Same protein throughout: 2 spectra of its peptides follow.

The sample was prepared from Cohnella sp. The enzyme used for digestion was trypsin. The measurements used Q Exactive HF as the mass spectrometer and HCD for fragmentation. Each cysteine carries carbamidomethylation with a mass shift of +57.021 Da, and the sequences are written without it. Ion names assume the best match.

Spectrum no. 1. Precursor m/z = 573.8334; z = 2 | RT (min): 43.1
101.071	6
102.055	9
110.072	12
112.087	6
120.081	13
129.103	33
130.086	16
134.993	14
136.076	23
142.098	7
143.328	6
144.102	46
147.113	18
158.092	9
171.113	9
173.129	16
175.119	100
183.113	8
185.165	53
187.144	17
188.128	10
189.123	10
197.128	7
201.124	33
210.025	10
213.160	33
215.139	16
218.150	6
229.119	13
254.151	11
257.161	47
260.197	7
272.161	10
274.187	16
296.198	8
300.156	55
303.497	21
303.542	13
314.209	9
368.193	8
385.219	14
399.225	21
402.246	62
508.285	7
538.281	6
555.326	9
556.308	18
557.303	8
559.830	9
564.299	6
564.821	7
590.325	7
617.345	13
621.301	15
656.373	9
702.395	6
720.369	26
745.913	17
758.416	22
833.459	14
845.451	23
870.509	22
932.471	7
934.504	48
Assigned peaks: 175.119 (y1 +R) | 621.301 (y5) | 720.369 (y6 +V) | 833.459 (y7 +L) | 934.504 (y8 +T) | 213.160 (b2 +IV) | 314.209 (b3 +T) | 158.092 (y1-NH3) | 557.303 (y5-CH4SO) | 656.373 (y6-CH4SO) | 870.509 (y8-CH4SO) | 508.285 (y9-H2O++) | 296.198 (b3-H2O) | 185.165 (a2) | 564.821 (prec-H2O++) | 300.156 (internal TPT) | 112.087 (R-NH3 immonium)
Peptide: IVTLVM[Oxidation]TPTR
How sure: near certain

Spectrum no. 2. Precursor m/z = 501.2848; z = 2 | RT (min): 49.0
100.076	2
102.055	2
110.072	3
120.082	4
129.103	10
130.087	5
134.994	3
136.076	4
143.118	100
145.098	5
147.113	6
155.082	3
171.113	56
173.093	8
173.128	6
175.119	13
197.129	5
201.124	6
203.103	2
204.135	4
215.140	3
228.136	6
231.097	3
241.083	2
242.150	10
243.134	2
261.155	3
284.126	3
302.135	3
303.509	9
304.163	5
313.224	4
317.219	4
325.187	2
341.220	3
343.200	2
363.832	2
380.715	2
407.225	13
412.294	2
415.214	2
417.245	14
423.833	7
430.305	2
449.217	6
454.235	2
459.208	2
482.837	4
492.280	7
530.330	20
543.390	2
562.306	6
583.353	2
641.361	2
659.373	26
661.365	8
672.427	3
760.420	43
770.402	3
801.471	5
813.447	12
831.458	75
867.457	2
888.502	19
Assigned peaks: 175.119 (y1 +R) | 304.163 (y2 +E) | 417.245 (y3 +L) | 530.330 (y4 +L) | 659.373 (y5 +E) | 760.420 (y6 +T) | 380.715 (y6++) | 831.458 (y7 +A) | 171.113 (b2 +GI) | 242.150 (b3 +A) | 343.200 (b4 +T) | 641.361 (y5-H2O) | 813.447 (y7-H2O) | 407.225 (y7-H2O++) | 325.187 (b4-H2O) | 454.235 (b5-H2O) | 143.118 (a2) | 492.280 (prec-H2O++) | 145.098 (internal AT-CO) | 155.082 (internal AT-H2O) | 173.093 (internal AT) | 203.103 (internal TE-CO) | 215.140 (internal EL-CO) | 231.097 (internal TE) | 243.134 (internal EL) | 284.126 (internal ATE-H2O) | 302.135 (internal ATE) | 102.055 (E immonium)
Peptide: GIATELLER
How sure: near certain
Apparently also in the isolation window: LSEELLLGK, charge 2, m/z 501.30; its peaks: 147.113 (y1) | 201.124 (b2) | 204.135 (y2) | 317.219 (y3) | 430.305 (y4) | 459.208 (b4) | 543.390 (y5) | 672.427 (y6) | 801.471 (y7) | 888.502 (y8)

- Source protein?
  DEAD/DEAH box helicase (KB449_08100, A0ABT6TF54, Cohnella hashimotonis).

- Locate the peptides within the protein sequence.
  IVTLVMTPTR (71-80), GIATELLER (403-411).

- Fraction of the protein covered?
  The peptides include 19 of the 551 residues of the protein (3%).